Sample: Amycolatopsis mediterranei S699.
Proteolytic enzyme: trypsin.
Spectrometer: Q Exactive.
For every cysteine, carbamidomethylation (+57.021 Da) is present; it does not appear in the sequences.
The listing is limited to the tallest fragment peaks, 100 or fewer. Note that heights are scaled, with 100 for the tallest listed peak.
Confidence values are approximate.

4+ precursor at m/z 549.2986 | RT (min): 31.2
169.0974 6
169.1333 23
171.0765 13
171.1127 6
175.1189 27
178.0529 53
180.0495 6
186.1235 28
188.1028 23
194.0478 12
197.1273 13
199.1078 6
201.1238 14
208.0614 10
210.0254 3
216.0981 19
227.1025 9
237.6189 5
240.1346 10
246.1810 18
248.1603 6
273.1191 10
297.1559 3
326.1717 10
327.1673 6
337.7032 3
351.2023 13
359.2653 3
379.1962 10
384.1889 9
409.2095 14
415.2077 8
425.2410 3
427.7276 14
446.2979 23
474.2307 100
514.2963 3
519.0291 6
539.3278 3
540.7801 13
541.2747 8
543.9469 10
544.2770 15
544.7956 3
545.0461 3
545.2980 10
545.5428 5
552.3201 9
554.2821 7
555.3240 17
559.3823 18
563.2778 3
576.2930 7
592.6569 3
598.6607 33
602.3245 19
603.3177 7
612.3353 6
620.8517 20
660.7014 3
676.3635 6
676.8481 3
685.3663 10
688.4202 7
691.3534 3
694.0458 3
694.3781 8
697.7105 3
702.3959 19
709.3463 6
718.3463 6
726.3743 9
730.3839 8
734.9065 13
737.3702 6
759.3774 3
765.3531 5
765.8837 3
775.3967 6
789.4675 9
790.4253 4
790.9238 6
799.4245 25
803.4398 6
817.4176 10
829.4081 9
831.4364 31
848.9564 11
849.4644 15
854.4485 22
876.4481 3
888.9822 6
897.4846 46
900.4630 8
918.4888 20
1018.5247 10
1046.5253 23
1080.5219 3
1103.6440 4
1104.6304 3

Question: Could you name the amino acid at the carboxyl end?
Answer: Residue: lysine (K).

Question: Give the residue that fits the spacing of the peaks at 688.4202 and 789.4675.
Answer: The gap comes to 101.0473. The residue that fits is threonine (T), residue mass 101.0477.

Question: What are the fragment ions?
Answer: 246.18 -> y(2) | 359.27 -> y(3) | 446.30 -> y(4) | 559.38 -> y(5) | 688.42 -> y(6) | 789.47 -> y(7) | 1103.64 -> y(10) | 552.32 -> y(10) 2+ | 620.85 -> y(11) 2+ | 685.37 -> y(12) 2+ | 734.91 -> y(13) 2+ | 799.42 -> y(14) 2+ | 848.96 -> y(15) 2+ | 897.48 -> y(16) 2+ | 598.66 -> y(16) 3+ | 694.05 -> y(19) 3+ | 216.10 -> b(2) | 273.12 -> b(3) | 726.37 -> b(7) | 612.34 -> y(11)-NH3 2+ | 676.36 -> y(12)-H2O 2+ | 676.85 -> y(12)-NH3 2+ | 790.43 -> y(14)-H2O 2+ | 790.92 -> y(14)-NH3 2+ | 888.98 -> y(16)-NH3 2+ | 384.19 -> b(4)-NH3 | 709.35 -> b(7)-NH3 | 188.10 -> a(2) | 544.80 -> prec-H2O 4+ | 545.05 -> prec-NH3 4+ | 326.17 -> int. PVE | 425.24 -> int. PVEV | 554.28 -> int. PVEVE | 694.38 -> y(19) 3+ isotope | 849.46 -> y(15) 2+ isotope

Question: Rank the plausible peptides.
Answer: NTGKPVEVEHGKETEISLVK
Certainty: 99%